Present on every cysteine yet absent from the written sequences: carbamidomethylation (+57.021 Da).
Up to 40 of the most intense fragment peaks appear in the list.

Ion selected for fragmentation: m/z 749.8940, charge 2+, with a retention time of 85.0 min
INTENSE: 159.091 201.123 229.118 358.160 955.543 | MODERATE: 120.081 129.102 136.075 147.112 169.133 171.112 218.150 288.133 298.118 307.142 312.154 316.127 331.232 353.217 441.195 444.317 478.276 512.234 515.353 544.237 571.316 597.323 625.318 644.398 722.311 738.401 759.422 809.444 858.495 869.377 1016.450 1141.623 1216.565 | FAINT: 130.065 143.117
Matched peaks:
* 147.112 = y1 +K
* 218.150 = y2 +A
* 331.232 = y3 +L
* 444.317 = y4 +L
* 515.353 = y5 +A
* 644.398 = y6 +E
* 759.422 = y7 +D
* 858.495 = y8 +V
* 955.543 = y9 +P
* 478.276 = y9++
* 1141.623 = y10 +W
* 571.316 = y10++
* 229.118 = b2 +DL
* 358.160 = b3 +E
* 544.237 = b4 +W
* 129.102 = y1-H2O
* 201.123 = a2
* 288.133 = int EW-CO
* 298.118 = int EW-H2O
* 312.154 = int PVD
* 316.127 = int EW
* 441.195 = int PVDE
* 512.234 = int PVDEA
* 625.318 = int PVDEAL
* 159.091 = immonium W
Proposed peptide: DLEWPVDEALLAK
Conf.: 99%
Modifications: none
Monoisotopic mass: 1497.7715 Da
Precursor error: +1.3 ppm
Intensity explained: 81%
Bonds covered: 11 of 12
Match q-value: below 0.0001
Protein: 26S proteasome non-ATPase regulatory subunit 6 (100123673, A0A7M7LK01)
Location: 60-72
Observed mass: 1497.773 Da
Stretches of unproven order: D1-L2

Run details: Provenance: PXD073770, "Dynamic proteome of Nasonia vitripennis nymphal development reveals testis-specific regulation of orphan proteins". Taxon: Nasonia vitripennis. Protease: trypsin. For these measurements the instrument was Q Exactive HF.